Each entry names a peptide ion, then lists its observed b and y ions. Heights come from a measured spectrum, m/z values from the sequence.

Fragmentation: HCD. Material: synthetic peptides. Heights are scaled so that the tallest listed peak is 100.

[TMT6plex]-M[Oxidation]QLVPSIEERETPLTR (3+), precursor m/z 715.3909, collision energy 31
- 175.119 (24) "y1"
- 276.167 (2) "y2"
- 377.206 (6) "b1"
- 436.751 (18) "y7^2"
- 486.303 (7) "y4"
- 501.272 (51) "y8^2"
- 505.264 (7) "b2"
- 565.794 (1) "y9^2"
- 587.351 (9) "y5"
- 618.348 (10) "b3"
- 714.378 (13) "y12^2"
- 714.890 (11) "b10^2"
- 716.394 (100) "y6"
- 717.417 (22) "b4"
- 763.912 (5) "y13^2"
- 779.411 (3) "b11^2"
- 820.454 (7) "y14^2"
- 829.935 (5) "b12^2"
- 884.484 (13) "y15^2"
- 935.003 (6) "b14^2"
- 985.527 (10) "b15^2"
- 1014.586 (1) "b7"
- 1143.628 (6) "b8"
- 1272.671 (2) "b9"

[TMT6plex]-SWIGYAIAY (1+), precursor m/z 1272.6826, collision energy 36
- 253.118 (2) "y2"
- 317.202 (74) "b1"
- 503.282 (100) "b2"
- 616.366 (49) "b3"
- 673.387 (91) "b4"
- 836.450 (89) "b5"
- 907.488 (62) "b6"
- 1020.572 (13) "b7"
- 1091.609 (3) "b8"

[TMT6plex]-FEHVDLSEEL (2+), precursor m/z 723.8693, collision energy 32
- 132.102 (4) "y1"
- 261.145 (3) "y2"
- 377.239 (1) "b1"
- 390.187 (1) "y3"
- 429.221 (100) "b5^2"
- 485.763 (31) "b6^2"
- 506.281 (9) "b2"
- 529.279 (26) "b7^2"
- 593.801 (23) "b8^2"
- 643.340 (22) "b3"
- 658.322 (26) "b9^2"
- 742.409 (12) "b4"
- 857.435 (19) "b5"
- 970.520 (10) "b6"
- 1057.552 (4) "b7"
- 1186.594 (3) "b8"

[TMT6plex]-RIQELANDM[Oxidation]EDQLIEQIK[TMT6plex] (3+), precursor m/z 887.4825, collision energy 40
- 314.211 (2) "b3^2"
- 376.276 (83) "y1"
- 378.732 (14) "b4^2"
- 386.271 (10) "b1"
- 435.274 (9) "b5^2"
- 470.793 (10) "b6^2"
- 489.360 (47) "y2"
- 499.355 (4) "b2"
- 527.814 (15) "b7^2"
- 585.327 (100) "b8^2"
- 617.418 (34) "y3"
- 627.414 (4) "b3"
- 658.845 (6) "b9^2"
- 723.366 (5) "b10^2"
- 746.461 (61) "y4"
- 756.457 (17) "b4"
- 780.880 (34) "b11^2"
- 803.913 (5) "y11^2"
- 844.909 (15) "b12^2"
- 859.545 (36) "y5"
- 860.935 (2) "y12^2"
- 869.541 (11) "b5"
- 901.451 (2) "b13^2"
- 940.578 (11) "b6"
- 972.629 (12) "y6"
- 1054.621 (11) "b7"
- 1100.688 (4) "y7"
- 1169.648 (27) "b8"
- 1215.715 (2) "y8"
- 1560.753 (3) "b11"

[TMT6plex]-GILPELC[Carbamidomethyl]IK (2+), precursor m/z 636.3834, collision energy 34
- 147.113 (31) "y1"
- 260.197 (21) "y2"
- 287.192 (5) "b1"
- 400.276 (28) "b2"
- 420.228 (19) "y3"
- 513.360 (92) "b3"
- 533.312 (10) "y4"
- 610.413 (3) "b4"
- 739.455 (100) "b5"
- 759.407 (11) "y6"
- 852.539 (59) "b6"
- 872.491 (2) "y7"
- 985.575 (8) "y8"
- 1012.570 (38) "b7"
- 1125.654 (6) "b8"

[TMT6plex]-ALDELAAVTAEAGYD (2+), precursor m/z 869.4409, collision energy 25
- 297.108 (25) "y2"
- 425.167 (20) "y4"
- 625.246 (10) "y6"
- 726.294 (10) "y7"
- 842.482 (30) "b6"
- 913.519 (62) "b7"
- 1012.588 (100) "b8"
- 1113.635 (25) "b9"
- 1313.715 (18) "b11"
- 1441.774 (13) "b13"